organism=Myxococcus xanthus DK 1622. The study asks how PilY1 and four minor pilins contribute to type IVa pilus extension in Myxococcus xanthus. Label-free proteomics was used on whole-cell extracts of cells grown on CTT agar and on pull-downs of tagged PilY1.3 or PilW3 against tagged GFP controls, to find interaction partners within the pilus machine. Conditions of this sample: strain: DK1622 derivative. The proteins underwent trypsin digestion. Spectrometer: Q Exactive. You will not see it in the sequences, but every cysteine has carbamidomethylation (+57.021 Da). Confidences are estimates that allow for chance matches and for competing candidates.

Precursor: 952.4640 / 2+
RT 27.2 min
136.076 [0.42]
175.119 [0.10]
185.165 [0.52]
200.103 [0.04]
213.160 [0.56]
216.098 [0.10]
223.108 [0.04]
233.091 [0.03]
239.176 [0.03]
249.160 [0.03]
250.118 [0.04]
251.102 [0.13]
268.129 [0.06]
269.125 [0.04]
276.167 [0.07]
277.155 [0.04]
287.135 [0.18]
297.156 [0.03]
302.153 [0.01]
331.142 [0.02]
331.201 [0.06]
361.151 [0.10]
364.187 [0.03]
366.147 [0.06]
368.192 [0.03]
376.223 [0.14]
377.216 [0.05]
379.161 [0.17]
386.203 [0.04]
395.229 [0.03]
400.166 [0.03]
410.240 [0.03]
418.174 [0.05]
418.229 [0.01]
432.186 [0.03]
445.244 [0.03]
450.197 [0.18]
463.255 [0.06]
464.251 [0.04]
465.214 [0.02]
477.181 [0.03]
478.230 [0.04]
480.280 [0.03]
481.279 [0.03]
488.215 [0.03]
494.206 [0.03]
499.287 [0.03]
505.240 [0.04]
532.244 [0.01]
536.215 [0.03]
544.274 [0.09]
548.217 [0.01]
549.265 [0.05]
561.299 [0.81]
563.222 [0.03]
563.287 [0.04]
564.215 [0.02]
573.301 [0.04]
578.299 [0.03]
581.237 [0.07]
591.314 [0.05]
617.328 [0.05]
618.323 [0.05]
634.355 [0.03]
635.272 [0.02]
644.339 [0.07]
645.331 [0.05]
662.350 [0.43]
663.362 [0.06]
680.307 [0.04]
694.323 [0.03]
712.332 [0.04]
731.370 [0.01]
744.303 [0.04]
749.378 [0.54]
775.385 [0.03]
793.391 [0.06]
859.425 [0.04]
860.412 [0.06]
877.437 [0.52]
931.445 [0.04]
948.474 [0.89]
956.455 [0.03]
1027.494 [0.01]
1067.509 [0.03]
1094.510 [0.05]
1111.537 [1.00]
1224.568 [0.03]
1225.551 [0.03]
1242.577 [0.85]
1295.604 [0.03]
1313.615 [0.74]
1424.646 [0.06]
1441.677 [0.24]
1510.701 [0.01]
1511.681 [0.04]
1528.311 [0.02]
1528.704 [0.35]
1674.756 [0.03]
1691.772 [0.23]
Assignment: VIYSQAMYAQSTPSTTR, probability 99%
Formula: C82H130N22O28S; Calculated monoisotopic mass: 1902.9146 Da; Intensity explained: 89%; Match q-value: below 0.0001; Protein: TIGR04551 family protein (MXAN_5931, Q1CZV5); Residues: 596-612; Species: Myxococcus xanthus; Observed mass: 1902.913 Da; Order not fixed by the main ion series: V1-I2
Peak assignments: 175.119 (y1); 276.167 (y2); 377.216 (y3); 464.251 (y4); 561.299 (y5); 749.378 (y7); 877.437 (y8); 948.474 (y9); 1111.537 (y10); 1313.615 (y12); 1441.677 (y13); 1528.704 (y14); 1691.772 (y15); 213.160 (b2); 376.223 (b3); 463.255 (b4); 591.314 (b5); 662.350 (b6); 793.391 (b7); 956.455 (b8); 1027.494 (b9); 1242.577 (b11); 544.274 (y5-17); 731.370 (y7-18); 859.425 (y8-18); 860.412 (y8-17); 931.445 (y9-17); 1094.510 (y10-17); 1295.604 (y12-18); 1424.646 (y13-17); 712.332 (y13-18^2); 1511.681 (y14-17); 1674.756 (y15-17); 445.244 (b4-18); 573.301 (b5-18); 644.339 (b6-18); 775.385 (b7-18); 1224.568 (b11-18); 1225.551 (b11-17); 1510.701 (b14-17); 185.165 (a2); 634.355 (a6); 200.103 (QA internal); 216.098 (SQ internal); 223.108 (YS-28 internal); 233.091 (YS-18 internal); 249.160 (IY-28 internal); 251.102 (YS internal); 269.125 (SQA-18 internal); 277.155 (IY internal); 287.135 (SQA internal); 331.142 (QAM internal); 361.151 (YSQ-18 internal); 364.187 (IYS internal); 366.147 (AMY internal); 379.161 (YSQ internal); 418.174 (SQAM internal); 450.197 (YSQA internal); 494.206 (QAMY internal); 136.076 (immonium Y)